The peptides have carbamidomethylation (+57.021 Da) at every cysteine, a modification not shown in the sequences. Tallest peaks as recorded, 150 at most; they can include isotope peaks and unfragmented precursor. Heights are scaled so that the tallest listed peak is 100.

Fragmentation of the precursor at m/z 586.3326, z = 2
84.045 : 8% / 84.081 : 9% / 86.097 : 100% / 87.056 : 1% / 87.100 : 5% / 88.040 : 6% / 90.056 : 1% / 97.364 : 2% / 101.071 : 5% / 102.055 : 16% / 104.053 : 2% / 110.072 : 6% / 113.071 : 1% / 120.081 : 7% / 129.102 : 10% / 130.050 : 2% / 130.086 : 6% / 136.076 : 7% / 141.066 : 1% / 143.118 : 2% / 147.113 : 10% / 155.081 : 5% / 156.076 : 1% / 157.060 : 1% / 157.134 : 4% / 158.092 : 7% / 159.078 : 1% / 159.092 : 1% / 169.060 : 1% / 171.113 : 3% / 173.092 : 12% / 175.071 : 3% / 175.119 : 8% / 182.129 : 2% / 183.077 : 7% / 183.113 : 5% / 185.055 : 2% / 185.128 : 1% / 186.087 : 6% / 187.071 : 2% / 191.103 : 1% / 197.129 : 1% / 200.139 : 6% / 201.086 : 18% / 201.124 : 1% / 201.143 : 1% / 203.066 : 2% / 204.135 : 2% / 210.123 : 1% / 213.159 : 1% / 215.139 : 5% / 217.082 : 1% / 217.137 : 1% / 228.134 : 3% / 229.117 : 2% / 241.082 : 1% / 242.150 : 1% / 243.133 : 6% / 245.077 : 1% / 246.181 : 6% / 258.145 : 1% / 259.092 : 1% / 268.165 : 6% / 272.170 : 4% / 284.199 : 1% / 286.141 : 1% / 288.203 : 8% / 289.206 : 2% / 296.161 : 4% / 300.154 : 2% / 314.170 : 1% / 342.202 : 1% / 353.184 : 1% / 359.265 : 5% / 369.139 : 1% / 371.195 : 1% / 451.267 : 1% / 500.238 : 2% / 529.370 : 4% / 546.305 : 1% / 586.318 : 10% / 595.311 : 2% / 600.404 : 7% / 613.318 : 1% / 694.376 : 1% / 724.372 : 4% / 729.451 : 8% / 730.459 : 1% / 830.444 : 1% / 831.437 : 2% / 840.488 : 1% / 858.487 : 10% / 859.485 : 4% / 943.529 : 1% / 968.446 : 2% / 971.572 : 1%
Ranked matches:
- EAIEEAGLIVK (high)
Elemental formula: C52H90N12O18
Error: +0.9 ppm
Cleavages seen: 8 of 10
Source protein: ADP-ribose pyrophosphatase (nudF, P83843)
Species: Escherichia coli
Neutral mass: 1170.651 Da
Residues whose order the peaks leave open: E1-A2, G7-L8
Fragment assignments:
| m/z | ion |
|---|---|
| 84.05 | immonium E-H2O |
| 84.08 | immonium K-NH3 |
| 86.10 | immonium L/I |
| 87.10 | immonium L/I isotope |
| 102.06 | a1 |
| 129.10 | y1-H2O |
| 130.09 | y1-NH3 |
| 143.12 | internal GL-CO |
| 147.11 | y1 |
| 157.13 | internal AI-CO |
| 171.11 | internal GL |
| 173.09 | a2 |
| 183.08 | b2-H2O |
| 185.13 | internal AI |
| 201.09 | b2 |
| 213.16 | internal IV |
| 215.14 | internal IE-CO |
| 241.08 | internal EE-H2O |
| 242.15 | internal AGL |
| 243.13 | internal IE |
| 246.18 | y2 |
| 259.09 | internal EE |
| 284.20 | internal GLI |
| 296.16 | b3-H2O |
| 314.17 | b3 |
| 359.27 | y3 |
| 529.37 | y5 |
| 600.40 | y6 |
| 729.45 | y7 |
| 730.46 | y7 isotope |
| 840.49 | y8-H2O |
| 858.49 | y8 |
| 859.49 | y8 isotope |
| 971.57 | y9 |

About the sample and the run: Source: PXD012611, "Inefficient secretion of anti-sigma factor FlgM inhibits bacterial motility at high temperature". Sample organism: Escherichia coli. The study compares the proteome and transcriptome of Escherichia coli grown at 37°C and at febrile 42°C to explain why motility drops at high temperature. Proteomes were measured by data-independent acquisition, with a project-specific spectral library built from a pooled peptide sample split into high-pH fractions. Recorded for this sample: run type: fraction series; material: cells; pool: peptides of all growth temperatures (37°C and 42°C); extract: high pH reversed-phase peptide fraction. The protein sample was treated with trypsin for digestion. Instrument = Q Exactive.